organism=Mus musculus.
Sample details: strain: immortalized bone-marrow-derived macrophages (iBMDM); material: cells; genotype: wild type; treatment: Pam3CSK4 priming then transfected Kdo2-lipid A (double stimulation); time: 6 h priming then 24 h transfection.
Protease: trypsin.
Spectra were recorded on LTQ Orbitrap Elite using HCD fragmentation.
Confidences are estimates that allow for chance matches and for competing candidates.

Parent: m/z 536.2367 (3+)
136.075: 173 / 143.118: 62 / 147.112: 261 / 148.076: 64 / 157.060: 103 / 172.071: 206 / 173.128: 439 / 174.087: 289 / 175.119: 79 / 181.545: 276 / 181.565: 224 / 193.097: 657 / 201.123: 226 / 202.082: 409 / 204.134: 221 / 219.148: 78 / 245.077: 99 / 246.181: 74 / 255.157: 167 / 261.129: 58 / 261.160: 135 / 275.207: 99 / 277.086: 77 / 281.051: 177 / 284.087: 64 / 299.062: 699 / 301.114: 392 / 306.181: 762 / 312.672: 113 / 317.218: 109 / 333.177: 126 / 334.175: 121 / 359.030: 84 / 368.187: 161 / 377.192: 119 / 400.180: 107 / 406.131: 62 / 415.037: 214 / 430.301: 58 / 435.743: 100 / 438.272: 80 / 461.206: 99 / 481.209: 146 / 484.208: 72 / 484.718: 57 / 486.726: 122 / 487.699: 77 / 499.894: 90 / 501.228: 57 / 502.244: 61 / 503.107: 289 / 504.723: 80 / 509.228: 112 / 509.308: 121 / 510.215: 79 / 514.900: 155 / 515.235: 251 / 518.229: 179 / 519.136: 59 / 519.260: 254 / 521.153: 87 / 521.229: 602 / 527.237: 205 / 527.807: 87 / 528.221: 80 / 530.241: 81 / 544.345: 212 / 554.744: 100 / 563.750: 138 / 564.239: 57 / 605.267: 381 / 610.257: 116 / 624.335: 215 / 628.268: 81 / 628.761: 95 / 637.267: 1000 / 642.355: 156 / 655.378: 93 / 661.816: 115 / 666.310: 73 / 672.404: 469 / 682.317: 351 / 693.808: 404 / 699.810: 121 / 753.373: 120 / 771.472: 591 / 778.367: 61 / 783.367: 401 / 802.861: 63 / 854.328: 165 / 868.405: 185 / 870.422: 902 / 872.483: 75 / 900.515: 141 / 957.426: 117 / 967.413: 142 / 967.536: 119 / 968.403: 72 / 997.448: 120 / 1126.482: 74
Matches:
#1 (+57.02)-YLM(+15.99)EEDEDAYKK (prob. 85%)
Elemental formula: C69H103N15O27S; Theoretical neutral mass: 1605.6869 Da; Explained intensity: 36%; Bonds covered: 11 of 11; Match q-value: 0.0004; Taxon: Mus musculus; Observed mass: 1605.688 Da; Residues the ladder does not order: none
Assigned peaks:
m/z 136.075: imm(Y)
m/z 147.112: y1
m/z 193.097: a1
m/z 255.157: y4 2+
m/z 275.207: y2
m/z 306.181: a2
m/z 312.672: y5 2+
m/z 334.175: b2
m/z 368.187: y6-H2O 2+
m/z 377.192: y6 2+
m/z 406.131: int M(+15.99)EE
m/z 438.272: y3
m/z 481.209: b3
m/z 509.308: y4
m/z 514.900: prec-CH4SO 3+
m/z 515.235: prec-CH4SO 3+ M+1
m/z 521.153: int M(+15.99)EED
m/z 530.241: prec-H2O 3+
m/z 554.744: y9-H2O 2+
m/z 563.750: y9 2+
m/z 605.267: y10-CH4SO 2+
m/z 610.257: b4
m/z 624.335: y5
m/z 628.268: y10-H2O 2+
m/z 628.761: y10-NH3 2+
m/z 637.267: y10 2+
m/z 693.808: y11 2+
m/z 753.373: y6
m/z 854.328: b6
m/z 868.405: y7
m/z 997.448: y8
m/z 1126.482: y9